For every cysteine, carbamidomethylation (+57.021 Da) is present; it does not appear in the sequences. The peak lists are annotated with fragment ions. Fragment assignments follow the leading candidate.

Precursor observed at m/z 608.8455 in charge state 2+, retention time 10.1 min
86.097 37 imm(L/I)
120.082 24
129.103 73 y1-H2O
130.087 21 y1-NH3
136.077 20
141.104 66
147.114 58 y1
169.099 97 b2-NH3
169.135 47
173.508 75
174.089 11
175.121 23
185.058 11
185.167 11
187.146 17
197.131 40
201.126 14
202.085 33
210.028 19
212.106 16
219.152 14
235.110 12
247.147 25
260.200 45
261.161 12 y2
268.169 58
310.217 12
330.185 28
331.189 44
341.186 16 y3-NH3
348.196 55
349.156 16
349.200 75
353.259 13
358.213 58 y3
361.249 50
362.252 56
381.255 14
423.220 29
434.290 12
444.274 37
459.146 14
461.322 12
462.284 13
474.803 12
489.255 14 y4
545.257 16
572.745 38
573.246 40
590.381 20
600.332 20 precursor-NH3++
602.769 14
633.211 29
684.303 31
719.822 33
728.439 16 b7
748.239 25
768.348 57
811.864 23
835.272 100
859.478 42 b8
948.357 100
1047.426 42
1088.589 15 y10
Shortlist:
1) KGQSTLLMPNK 0.90
PTMs: none
Elemental formula: C52H93N15O16S
Explained intensity: 23%
Cleavages seen: 5 of 10
From protein: Eukaryotic peptide chain release factor GTP-binding subunit (SUP35, P05453)
Order not fixed by the main ion series: G2-L7

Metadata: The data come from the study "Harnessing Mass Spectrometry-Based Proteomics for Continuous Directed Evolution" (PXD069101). The biological material was derived from Saccharomyces cerevisiae. Proteins were proteolysed with trypsin. Fragmented using HCD.